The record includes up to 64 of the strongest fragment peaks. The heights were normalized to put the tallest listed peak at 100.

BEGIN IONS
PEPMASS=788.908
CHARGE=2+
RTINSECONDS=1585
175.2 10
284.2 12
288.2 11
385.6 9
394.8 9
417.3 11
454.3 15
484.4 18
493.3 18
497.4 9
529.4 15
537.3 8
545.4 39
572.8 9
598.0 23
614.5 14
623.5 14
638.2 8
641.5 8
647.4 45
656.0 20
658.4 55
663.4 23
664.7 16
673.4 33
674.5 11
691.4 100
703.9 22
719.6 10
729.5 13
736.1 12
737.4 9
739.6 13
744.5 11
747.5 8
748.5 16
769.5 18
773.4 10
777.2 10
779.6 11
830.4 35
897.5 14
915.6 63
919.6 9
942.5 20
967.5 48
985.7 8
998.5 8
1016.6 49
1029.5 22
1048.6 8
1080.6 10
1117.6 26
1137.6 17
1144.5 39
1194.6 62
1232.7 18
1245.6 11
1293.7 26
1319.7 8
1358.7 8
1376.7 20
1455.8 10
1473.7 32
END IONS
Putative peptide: VAIVGGIHGDEPAGER [99%]
PTMs: none | Molecular formula: C67H109N21O23 | Explained intensity: 39% | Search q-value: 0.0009 | Order not fixed by the main ion series: P12-E15
Assignments: 175.2 y1, 529.4 y5, 658.4 y6, 773.4 y7, 830.4 y8, 967.5 y9, 484.4 y9++, 1080.6 y10, 1137.6 y11, 1194.6 y12, 598.0 y12++, 1293.7 y13, 647.4 y13++, 703.9 y14++, 739.6 y15++, 284.2 b3, 497.4 b6, 747.5 b8, 919.6 b10, 1048.6 b11, 641.5 y6-NH3, 638.2 y13-H2O++, 729.5 b8-H2O, 1117.6 a12

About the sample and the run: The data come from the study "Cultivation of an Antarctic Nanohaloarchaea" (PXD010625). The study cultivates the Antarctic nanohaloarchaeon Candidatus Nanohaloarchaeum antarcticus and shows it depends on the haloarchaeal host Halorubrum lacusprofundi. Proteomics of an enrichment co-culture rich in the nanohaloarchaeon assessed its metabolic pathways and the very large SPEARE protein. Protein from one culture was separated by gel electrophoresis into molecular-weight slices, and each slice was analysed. Sample details: run type: fraction series; organism: Candidatus Nanohaloarchaeum antarcticus with Halorubrum lacusprofundi (enrichment co-culture); material: cells (whole cell protein extract); extract: SDS-PAGE gel slice, in-gel trypsin digest; fraction: gel slice below 52 kDa. The protease here was trypsin. Mass spectrometer: Orbitrap Fusion Lumos. Fragment m/z values are accurate only to about 0.5.